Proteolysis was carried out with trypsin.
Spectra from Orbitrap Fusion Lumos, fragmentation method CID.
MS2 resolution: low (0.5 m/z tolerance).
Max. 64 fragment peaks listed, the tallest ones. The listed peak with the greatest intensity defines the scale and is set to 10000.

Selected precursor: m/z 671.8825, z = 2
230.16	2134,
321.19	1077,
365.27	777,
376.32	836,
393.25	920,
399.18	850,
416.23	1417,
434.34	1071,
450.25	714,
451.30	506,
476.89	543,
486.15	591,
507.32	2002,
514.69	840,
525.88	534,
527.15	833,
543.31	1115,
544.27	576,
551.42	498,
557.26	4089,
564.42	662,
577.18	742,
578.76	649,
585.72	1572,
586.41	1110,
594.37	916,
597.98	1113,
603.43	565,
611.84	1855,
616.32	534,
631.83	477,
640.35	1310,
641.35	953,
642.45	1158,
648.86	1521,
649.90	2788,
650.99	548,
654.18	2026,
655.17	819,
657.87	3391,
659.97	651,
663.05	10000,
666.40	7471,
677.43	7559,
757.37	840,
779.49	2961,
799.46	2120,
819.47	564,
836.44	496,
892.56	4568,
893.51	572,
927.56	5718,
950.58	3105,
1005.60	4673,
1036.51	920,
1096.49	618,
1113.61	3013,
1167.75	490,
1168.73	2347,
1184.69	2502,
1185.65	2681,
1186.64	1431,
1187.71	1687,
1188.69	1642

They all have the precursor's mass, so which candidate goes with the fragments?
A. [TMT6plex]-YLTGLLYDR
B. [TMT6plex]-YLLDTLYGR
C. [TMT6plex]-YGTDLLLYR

The peptide is [TMT6plex]-YGTDLLLYR (C).

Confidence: 0.99
Assigned peaks: 321.19 -> y2-NH3, 365.27 -> a1, 393.25 -> b1, 434.34 -> y3-NH3, 450.25 -> b2, 451.30 -> y3, 551.42 -> b3, 564.42 -> y4, 663.05 -> precursor-H2O^2, 666.40 -> b4, 677.43 -> y5, 779.49 -> b5, 892.56 -> b6, 950.58 -> y8, 1005.60 -> b7, 1168.73 -> b8